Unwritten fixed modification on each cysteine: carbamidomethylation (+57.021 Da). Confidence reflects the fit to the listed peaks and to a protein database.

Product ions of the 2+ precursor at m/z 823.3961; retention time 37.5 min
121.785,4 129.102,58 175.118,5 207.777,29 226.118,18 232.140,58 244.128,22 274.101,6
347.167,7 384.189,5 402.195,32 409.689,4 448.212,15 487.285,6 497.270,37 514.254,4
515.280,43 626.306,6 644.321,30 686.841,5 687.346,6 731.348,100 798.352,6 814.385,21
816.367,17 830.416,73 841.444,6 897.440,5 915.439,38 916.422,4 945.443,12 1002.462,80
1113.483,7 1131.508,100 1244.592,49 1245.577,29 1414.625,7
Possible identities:
1. TGDKLEGDVPWTDGR (99%)
PTMs: none
Molecular formula: C70H108N20O26
Explained intensity: 84%
Backbone bonds with an ion: 11 of 14
Protein: Acetyl-coenzyme A synthetase (acsA, A0A9R0P7A7)
Protein positions: 225-239
Protein's organism: Amycolatopsis mediterranei
Stretches of unproven order: T1-D3, P10-W11
Fragment annotation:
121.785,4(?) 129.102,58(?) 175.118,5(y1) 207.777,29(?) 226.118,18(?) 232.140,58(y2) 244.128,22(internal DK) 274.101,6(b3)
347.167,7(y3) 384.189,5(b4-H2O) 402.195,32(b4) 409.689,4(?) 448.212,15(y4) 487.285,6(a5) 497.270,37(b5-H2O) 514.254,4(?)
515.280,43(b5) 626.306,6(b6-H2O) 644.321,30(b6) 686.841,5(y12^2) 687.346,6(y12^2 M+1) 731.348,100(y6) 798.352,6(b8-H2O) 814.385,21(p-H2O^2)
816.367,17(b8) 830.416,73(y7) 841.444,6(?) 897.440,5(b9-H2O) 915.439,38(b9) 916.422,4(?) 945.443,12(y8) 1002.462,80(y9)
1113.483,7(y10-H2O) 1131.508,100(y10) 1244.592,49(y11) 1245.577,29(?) 1414.625,7(b13)

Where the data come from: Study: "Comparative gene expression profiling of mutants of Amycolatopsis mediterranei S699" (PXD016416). Source organism: Amycolatopsis mediterranei S699. Conditions of this sample: material: cells. The digesting enzyme was trypsin. MS/MS acquired on Q Exactive.